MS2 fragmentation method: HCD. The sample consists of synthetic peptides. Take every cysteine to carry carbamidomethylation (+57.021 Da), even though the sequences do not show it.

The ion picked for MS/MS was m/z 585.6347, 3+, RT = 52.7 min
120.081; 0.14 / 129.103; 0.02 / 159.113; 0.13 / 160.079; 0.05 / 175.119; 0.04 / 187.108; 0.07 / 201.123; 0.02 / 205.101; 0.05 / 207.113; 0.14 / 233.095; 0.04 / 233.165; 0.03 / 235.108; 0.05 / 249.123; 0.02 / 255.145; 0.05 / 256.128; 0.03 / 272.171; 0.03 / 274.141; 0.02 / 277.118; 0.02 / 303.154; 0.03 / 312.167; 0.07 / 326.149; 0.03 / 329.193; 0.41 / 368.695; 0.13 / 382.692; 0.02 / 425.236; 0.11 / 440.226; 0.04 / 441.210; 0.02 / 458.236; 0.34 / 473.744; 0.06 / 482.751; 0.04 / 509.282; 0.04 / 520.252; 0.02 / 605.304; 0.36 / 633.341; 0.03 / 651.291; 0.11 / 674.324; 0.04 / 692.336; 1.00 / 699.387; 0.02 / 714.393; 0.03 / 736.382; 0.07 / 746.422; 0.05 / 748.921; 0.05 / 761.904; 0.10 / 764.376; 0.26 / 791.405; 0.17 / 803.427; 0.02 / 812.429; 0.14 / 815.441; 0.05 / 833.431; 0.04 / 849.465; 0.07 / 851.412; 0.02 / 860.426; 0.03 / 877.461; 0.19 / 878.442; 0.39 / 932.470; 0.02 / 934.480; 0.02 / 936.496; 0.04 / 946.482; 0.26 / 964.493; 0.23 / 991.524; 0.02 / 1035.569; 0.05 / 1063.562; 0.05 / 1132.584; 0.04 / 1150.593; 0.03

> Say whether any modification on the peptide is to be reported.
No reportable modification.

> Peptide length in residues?
Its length is 15 residues.

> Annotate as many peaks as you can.
120.081 imm. F
159.113 int(SV-CO)
175.119 y1
187.108 int(SV)
201.123 int(LS)
205.101 a2
207.113 int(SF-CO)
233.095 b2
235.108 int(SF)
249.123 int(TF)
255.145 y2-NH3
256.128 int(SVS-H2O)
272.171 y2
274.141 int(SVS)
277.118 int(FE)
303.154 y5++
312.167 y3-NH3
326.149 b5++
329.193 y3
382.692 b6++
440.226 y4-H2O
441.210 y4-NH3
458.236 y4
473.744 b8-H2O++
482.751 b8++
520.252 int(TFRD)
605.304 y5
651.291 b5
674.324 y6-H2O
692.336 y6
736.382 a6
761.904 y13++
764.376 b6
791.405 y7
803.427 y14-H2O++
812.429 y14++
849.465 a7
860.426 b7-NH3
877.461 b7
878.442 y8
936.496 a8
946.482 b8-H2O
964.493 b8
991.524 y9
1035.569 a9
1063.562 b9
1132.584 b10-H2O
1150.593 b10

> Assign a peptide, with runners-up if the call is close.
MTFRDLLSVSFEGPR
Est. probability: 99%

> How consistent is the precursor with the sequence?
Theoretical m/z 585.6347; mass error +0.1 ppm.

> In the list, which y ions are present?
y1, y2, y3, y4, y5, y6, y7, y8, y9, y13 and y14.